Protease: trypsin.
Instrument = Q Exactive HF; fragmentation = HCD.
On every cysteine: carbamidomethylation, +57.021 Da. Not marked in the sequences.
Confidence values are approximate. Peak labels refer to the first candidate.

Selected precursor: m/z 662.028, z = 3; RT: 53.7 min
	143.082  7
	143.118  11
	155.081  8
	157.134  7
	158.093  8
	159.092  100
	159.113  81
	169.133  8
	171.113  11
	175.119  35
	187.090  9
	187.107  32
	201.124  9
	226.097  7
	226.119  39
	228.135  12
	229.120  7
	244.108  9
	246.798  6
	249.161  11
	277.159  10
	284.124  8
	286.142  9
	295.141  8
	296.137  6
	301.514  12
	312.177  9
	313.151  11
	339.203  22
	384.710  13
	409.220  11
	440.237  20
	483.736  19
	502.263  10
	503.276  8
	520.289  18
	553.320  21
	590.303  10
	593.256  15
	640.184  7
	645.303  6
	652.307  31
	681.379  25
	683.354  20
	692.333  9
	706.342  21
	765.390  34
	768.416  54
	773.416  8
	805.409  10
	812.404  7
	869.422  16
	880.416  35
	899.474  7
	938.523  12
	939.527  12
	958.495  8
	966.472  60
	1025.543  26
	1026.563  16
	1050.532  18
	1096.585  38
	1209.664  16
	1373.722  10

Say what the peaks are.
159.113 a2, 768.416 y7, 1096.585 y11, 175.119 y1, 187.107 b2, 1025.543 y10, 681.379 y6, 339.203 internal PQL, 553.320 y4, 440.237 y3, 1209.664 y12, 384.710 y7++, 939.527 y9 isotope, 938.523 y9, 313.151 internal SPQ, 277.159 y4++, 502.263 internal PQLY, 312.177 y2, 158.093 y1-NH3, 295.141 internal SPQ-H2O, 899.474 y17++

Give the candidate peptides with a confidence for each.
SVSPQLYIASGISGAIQHR
Match probability: 99%
Apparently also in the isolation window: DGKYEIVQGLDINEFSR (3+), giving 409.220 y3, 593.256 b5, 652.307 y5, 706.342 b6, 765.390 y6, 805.409 b7, 880.416 y7